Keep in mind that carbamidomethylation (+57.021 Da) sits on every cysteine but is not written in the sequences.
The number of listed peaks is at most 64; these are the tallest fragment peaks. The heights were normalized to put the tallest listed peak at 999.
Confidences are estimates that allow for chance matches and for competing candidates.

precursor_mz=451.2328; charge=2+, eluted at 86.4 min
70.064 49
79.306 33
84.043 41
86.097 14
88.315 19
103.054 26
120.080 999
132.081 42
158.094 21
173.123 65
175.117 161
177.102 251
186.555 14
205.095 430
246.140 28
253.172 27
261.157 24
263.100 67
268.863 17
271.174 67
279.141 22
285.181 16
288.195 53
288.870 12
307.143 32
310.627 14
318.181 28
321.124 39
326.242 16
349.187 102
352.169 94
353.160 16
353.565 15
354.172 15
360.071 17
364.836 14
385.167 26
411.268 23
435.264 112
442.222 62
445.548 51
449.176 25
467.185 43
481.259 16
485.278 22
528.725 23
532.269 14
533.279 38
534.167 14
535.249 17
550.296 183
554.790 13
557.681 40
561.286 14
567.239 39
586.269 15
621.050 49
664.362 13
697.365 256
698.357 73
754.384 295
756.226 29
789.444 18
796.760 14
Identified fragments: imm(F) at 120.080; b2 at 205.095; y6 at 754.384; y5 at 697.365; a2 at 177.102; y4 at 550.296; y1 at 175.117; y3 at 435.264; y5^2 at 349.187; b3 at 352.169; y2-NH3 at 271.174; internal FD at 263.100; parent-H2O^2 at 442.222; b4 at 467.185; y4-NH3 at 533.279; b4-H2O at 449.176; internal FL at 261.157; y1-NH3 at 158.094; imm(L/I) at 86.097
Suggested sequence: FGFDFLR
Confidence in the match: 99%
Precursor error: +1.8 ppm
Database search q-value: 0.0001
Taxon: Haloferax mediterranei
Precursor neutral mass: 900.451 Da

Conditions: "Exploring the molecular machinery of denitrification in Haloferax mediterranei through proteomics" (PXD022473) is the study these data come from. organism=Haloferax mediterranei ATCC 33500. The sample: strain: R-4 (ATCC 33500); material: membrane fraction (detergent micelles); genotype: wild type; treatment: anaerobic with 50 mM nitrate (denitrifying); time: 6 days anaerobic incubation; medium: 20% salt water with 0.5% yeast extract; extract: Triton X-100 solubilised membrane proteins; method: reversed-phase peptide LC, positive ESI QTOF, Auto MS/MS. Digestion enzyme: trypsin. Fragmentation | CID.